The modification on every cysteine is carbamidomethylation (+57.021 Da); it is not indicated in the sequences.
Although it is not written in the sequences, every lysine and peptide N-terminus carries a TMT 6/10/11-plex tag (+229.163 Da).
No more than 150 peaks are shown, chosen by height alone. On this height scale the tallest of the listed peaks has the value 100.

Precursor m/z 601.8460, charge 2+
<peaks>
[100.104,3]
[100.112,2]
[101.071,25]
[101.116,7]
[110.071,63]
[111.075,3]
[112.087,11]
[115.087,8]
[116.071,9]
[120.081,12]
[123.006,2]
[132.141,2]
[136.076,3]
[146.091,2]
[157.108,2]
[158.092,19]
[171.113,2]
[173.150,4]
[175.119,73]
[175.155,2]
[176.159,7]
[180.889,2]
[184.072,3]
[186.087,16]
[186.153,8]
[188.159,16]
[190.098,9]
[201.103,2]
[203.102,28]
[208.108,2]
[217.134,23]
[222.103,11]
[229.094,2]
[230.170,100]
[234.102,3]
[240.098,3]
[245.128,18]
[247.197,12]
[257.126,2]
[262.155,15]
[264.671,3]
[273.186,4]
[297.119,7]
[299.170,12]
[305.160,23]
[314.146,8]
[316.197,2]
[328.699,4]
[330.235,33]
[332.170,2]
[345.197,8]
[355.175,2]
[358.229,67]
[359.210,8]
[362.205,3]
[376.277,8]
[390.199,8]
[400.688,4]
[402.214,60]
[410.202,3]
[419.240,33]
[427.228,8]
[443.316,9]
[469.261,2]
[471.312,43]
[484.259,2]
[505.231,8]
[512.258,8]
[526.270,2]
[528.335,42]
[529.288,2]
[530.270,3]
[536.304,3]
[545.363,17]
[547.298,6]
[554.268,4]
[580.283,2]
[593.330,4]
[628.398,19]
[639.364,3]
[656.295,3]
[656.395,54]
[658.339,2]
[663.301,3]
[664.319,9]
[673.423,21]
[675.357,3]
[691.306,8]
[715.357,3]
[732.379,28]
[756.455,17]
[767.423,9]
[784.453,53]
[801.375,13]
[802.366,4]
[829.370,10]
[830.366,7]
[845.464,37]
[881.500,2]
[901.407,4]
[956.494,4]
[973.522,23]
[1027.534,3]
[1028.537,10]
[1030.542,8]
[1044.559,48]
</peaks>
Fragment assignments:
230.170 → whole tag
175.119 → y1+
358.229 → b1+
402.214 → y3-NH3+
656.395 → b4+
784.453 → b5+
471.312 → b2+
528.335 → b3+
845.464 → y7+
330.235 → a1+
419.240 → y3+
732.379 → y6+
101.071 → imm Q
217.134 → internal-PF-CO
305.160 → y2-NH3+
628.398 → a4+
158.092 → y1-NH3+
245.128 → internal-PF
756.455 → a5+
186.087 → internal-GQ
299.170 → internal-LGQ
120.081 → imm F
112.087 → imm R-NH3
443.316 → a2+
767.423 → b5-NH3+
314.146 → internal-GQQ
427.228 → internal-LGQQ
547.298 → y4+
593.330 → precursor-NH3++
530.270 → y4-NH3+
639.364 → b4-NH3+
675.357 → y5+
715.357 → y6-NH3+
529.288 → y4-H2O+
257.126 → internal-QQ
881.500 → b6+
157.108 → y1-H2O+
171.113 → internal-LG
Possible sequences: {"QLGQQPFR": "almost certain, 99%"}
Molecular formula: C51[13C]4H88N15[15N]O14
Calculated monoisotopic mass: 1201.6770 Da
Backbone bonds with an ion: 7 of 7
Protein: Isoform 4 of Serine/threonine-protein kinase SIK3 (SIK3, Q9Y2K2-8)
Location: 582-589
Protein's organism: Homo sapiens
Precursor neutral mass: 1201.677 Da
Order taken from the database: none

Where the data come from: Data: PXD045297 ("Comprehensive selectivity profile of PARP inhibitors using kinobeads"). Species: Homo sapiens. Sample details: material: lysate mix of HEK293, K-562, HepG2 cells and placenta; method: kinobeads pull-down, TMT labelled. The proteins underwent trypsin digestion.